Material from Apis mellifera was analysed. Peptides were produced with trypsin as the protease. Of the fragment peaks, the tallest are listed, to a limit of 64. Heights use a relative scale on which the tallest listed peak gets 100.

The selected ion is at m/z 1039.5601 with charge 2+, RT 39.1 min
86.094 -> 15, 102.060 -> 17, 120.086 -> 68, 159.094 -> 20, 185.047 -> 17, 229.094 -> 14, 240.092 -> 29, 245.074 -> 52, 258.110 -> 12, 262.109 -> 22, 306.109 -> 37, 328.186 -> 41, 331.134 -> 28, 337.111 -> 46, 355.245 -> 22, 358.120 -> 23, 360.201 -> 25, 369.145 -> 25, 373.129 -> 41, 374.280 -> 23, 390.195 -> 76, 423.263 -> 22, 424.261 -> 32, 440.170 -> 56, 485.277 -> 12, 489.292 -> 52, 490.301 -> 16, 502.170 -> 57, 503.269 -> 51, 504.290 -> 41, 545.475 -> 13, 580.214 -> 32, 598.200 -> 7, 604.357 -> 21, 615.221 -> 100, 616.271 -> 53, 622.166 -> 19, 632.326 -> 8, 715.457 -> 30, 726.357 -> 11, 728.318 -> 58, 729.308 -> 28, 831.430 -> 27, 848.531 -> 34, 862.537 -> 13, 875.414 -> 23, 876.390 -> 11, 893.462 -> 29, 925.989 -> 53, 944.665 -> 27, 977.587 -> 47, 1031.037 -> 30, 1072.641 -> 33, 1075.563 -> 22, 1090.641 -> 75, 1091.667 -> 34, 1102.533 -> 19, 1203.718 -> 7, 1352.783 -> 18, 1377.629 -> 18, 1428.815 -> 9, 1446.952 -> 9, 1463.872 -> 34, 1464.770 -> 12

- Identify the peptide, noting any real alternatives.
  {"[+42.0106]-ADEQELFLIEFLVDKVK": 0.99}

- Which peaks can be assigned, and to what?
  y3 at 374.280, y4 at 489.292, y7 at 848.531, y8 at 977.587, y9 at 1090.641, y10 at 1203.718, y12 at 1463.872, b3 at 358.120, b5 at 615.221, b6 at 728.318, b11 at 1377.629, y9-H2O at 1072.641, b5-NH3 at 598.200, precursor-NH3²⁺ at 1031.037, int. LVD at 328.186, int. DEQ at 373.129, int. ELF at 390.195, int. DEQE at 502.170, L/I immonium at 86.094, y4+i at 490.301